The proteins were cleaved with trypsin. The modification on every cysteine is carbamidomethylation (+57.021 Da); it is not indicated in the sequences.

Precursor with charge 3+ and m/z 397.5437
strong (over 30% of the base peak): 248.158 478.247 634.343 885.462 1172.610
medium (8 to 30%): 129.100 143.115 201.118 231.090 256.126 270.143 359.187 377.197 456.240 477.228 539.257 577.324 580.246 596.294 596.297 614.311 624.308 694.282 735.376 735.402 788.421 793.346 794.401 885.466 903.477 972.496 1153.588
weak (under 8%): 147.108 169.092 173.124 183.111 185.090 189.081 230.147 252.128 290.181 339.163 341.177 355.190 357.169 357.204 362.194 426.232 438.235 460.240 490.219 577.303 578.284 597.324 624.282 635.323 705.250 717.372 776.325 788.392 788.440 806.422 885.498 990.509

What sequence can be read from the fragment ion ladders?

Precursor at m/z 397.5437 and 3+, hence neutral mass 1189.609 Da.

y ladder (C-terminus first), start = water + proton (19.018):
y2 248.158: +229.140 = perhaps K + T (order unknown)
y3 377.197: +129.039 = E
y4 478.247: +101.050 = T
y5 577.324: +99.077 = V
y6 634.343: +57.019 = G
y7 735.376: +101.033 = T
y8 806.422: +71.046 = A
y9 903.477: +97.055 = P
y10 990.509: +87.032 = S
What remains between the final y ion and the whole peptide (MH+)? 200.11 = perhaps L/I + S, or T + V (order unknown)

The b ladder begins at 1.007 (a proton) and is read from the N-terminus:
b? 456.240: +455.233 = an unassigned stretch
b? 614.311: +158.071 = perhaps A + S, or G + T (order unknown)

Partial sequence: <200.11>SPATGVTE<229.140>.

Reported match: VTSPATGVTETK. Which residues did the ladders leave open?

VT weighs 200.116, for the gap of 200.11.
TK weighs 229.143, for the gap of 229.140.
The peptide's calculated mass is 1189.619 Da.

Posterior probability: 99%
Labelled peaks:
478.247  y4
634.343  y6
248.158  y2
577.324  y5
735.376  y7
270.143  b3-H2O
614.311  b7
456.240  b5
972.496  y10-H2O
885.466  y9-H2O
359.187  y3-H2O
903.477  y9
129.100  y1-H2O
256.126  int SPA
788.421  y8-H2O
377.197  y3
596.297  b7-H2O
438.235  b5-H2O
173.124  a2
185.090  int SP
183.111  b2-H2O
717.372  y7-H2O
990.509  y10
806.422  y8
426.232  int PATGV
460.240  y4-H2O
230.147  y2-H2O